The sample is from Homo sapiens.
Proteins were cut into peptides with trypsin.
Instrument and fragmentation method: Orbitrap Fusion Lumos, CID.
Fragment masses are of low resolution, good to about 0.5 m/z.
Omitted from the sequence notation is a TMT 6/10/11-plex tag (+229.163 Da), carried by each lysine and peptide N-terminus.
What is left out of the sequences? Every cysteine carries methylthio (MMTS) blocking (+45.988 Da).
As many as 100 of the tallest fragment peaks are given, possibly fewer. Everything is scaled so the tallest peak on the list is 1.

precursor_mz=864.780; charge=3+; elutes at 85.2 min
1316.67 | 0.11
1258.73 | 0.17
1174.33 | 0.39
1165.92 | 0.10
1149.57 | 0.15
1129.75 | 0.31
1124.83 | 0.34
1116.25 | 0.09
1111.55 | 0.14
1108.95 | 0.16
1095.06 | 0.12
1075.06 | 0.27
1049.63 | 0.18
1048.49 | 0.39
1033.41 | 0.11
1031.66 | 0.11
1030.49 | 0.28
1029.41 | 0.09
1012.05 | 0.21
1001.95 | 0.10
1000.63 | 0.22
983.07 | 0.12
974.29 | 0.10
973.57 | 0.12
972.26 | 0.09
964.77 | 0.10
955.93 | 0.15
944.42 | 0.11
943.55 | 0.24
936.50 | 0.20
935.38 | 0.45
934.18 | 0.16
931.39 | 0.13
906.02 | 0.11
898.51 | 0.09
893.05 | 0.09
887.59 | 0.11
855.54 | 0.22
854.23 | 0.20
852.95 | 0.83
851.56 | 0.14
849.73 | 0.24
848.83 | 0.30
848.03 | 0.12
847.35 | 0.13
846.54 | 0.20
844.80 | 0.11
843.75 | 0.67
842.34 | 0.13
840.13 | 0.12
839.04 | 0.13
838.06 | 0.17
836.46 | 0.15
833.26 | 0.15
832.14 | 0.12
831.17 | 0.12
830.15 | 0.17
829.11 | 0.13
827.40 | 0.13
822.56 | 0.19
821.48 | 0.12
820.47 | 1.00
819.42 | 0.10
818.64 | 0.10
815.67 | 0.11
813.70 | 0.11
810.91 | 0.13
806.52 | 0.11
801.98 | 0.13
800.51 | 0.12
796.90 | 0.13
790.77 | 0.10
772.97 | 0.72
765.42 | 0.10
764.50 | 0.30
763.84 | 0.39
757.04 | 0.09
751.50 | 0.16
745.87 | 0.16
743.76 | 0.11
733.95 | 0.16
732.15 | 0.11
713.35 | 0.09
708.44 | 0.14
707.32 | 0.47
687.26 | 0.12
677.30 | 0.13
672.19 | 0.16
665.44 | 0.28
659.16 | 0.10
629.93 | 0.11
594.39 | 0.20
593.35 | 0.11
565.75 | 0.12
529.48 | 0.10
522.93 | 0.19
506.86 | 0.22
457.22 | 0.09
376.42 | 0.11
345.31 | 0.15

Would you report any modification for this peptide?
No.

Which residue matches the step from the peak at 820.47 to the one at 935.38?
It works out to 114.91, which fits aspartate (D) (residue mass 115.03).

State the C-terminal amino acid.
Residue: arginine (R).

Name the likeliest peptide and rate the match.
IESSSPTVVEGQTLDLNCVVAR
ID confidence: 99%

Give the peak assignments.
593.35 → y5
707.32 → y6
820.47 → y7
935.38 → y8
1048.49 → y9
1149.57 → y10
931.39 → b7
1030.49 → b8
1129.75 → b9
1258.73 → b10
772.97 → b13(2+)
943.55 → b16(2+)
1000.63 → b17(2+)
1075.06 → b18(2+)
1124.83 → b19(2+)
1174.33 → b20(2+)
1111.55 → b9-18
763.84 → b13-18(2+)
708.44 → y6 13C
821.48 → y7 13C
936.50 → y8 13C
1031.66 → b8 13C
1049.63 → y9 13C